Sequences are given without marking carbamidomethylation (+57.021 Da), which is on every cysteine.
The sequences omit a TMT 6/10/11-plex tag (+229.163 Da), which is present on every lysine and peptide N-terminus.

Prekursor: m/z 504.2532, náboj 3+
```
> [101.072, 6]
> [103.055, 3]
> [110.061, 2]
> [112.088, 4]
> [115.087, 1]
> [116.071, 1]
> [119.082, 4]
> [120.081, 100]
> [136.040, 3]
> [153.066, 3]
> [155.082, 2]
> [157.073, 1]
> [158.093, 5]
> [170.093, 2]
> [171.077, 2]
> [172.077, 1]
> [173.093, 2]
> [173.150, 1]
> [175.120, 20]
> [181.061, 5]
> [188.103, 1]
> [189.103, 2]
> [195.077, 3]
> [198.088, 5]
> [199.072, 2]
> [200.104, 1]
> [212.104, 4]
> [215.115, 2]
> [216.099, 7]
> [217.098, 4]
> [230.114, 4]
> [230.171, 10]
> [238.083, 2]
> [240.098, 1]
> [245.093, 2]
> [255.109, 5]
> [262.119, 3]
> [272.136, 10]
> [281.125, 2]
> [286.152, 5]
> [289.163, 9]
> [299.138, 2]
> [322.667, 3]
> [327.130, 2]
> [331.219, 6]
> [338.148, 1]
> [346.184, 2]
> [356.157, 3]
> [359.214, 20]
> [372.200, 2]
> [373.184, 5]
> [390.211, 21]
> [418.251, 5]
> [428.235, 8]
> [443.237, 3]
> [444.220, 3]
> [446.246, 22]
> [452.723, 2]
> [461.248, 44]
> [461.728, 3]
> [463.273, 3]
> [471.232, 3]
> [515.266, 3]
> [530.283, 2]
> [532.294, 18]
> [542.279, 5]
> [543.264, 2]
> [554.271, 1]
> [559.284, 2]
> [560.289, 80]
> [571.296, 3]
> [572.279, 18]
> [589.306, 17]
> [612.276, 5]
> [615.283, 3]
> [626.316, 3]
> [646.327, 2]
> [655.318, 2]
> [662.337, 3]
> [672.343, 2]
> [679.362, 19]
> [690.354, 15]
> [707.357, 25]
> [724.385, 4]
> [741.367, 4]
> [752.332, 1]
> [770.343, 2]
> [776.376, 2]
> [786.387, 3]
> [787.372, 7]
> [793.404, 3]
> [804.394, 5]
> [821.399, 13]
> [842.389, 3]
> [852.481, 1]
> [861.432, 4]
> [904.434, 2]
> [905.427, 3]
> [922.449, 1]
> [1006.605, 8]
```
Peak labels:
- 175.120: y1
- 289.163: y2
- 390.211: y3
- 461.248: y4
- 589.306: y5
- 690.354: y6
- 804.394: y7
- 359.214: b1
- 446.246: b2
- 560.289: b3
- 707.357: b4
- 821.399: b5
- 922.449: b6
- 158.093: y1-NH3
- 272.136: y2-NH3
- 372.200: y3-H2O
- 373.184: y3-NH3
- 443.237: y4-H2O
- 444.220: y4-NH3
- 571.296: y5-H2O
- 572.279: y5-NH3
- 286.152: y5-H2O²⁺
- 672.343: y6-H2O
- 786.387: y7-H2O
- 787.372: y7-NH3
- 428.235: b2-H2O
- 542.279: b3-H2O
- 543.264: b3-NH3
- 904.434: b6-H2O
- 905.427: b6-NH3
- 331.219: a1
- 418.251: a2
- 532.294: a3
- 679.362: a4
- 793.404: a5
- 155.082: int AT-H2O
- 173.093: int AT
- 188.103: int NT-CO
- 198.088: int NT-H2O
- 200.104: int QA
- 212.104: int TQ-H2O
- 216.099: int NT
- 230.114: int TQ
- 262.119: int NF
- 101.072: immonium Q
- 112.088: immonium R-NH3
- 120.081: immonium F
- 230.171: intact tag
Rank 1: ESNFNTQATNR
Est. probability: 99%
Chemical formula: C59[13C]4H100N19[15N]O23 | Mass error: +0.2 ppm | Explained intensity: 81% | Backbone bonds with an ion: 10 of 10 | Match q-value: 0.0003 | From protein: Lysozyme C (LYZ, P00698) | Position in protein: 53-63 | Species: Gallus gallus | Peptide ends: one end was not made by the enzyme | Order not shown by the fragments: none

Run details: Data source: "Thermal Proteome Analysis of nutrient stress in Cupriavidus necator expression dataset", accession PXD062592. The sample originates from Cupriavidus necator H16. Cells lysed in urea or heated over a 30–100 °C gradient then lysed; tryptic digestion, TMT-10plex labelling for thermal profiling; nano-LC C18, 300 min gradient; Q Exactive positive mode, top-12 DDA HCD; MaxQuant search. Conditions of this sample: strain: H16; material: cells. Enzyme used for proteolysis: trypsin. Analysis was carried out on Q Exactive. Fragment peaks have been charge-reduced to 1+ wherever their charge could be determined.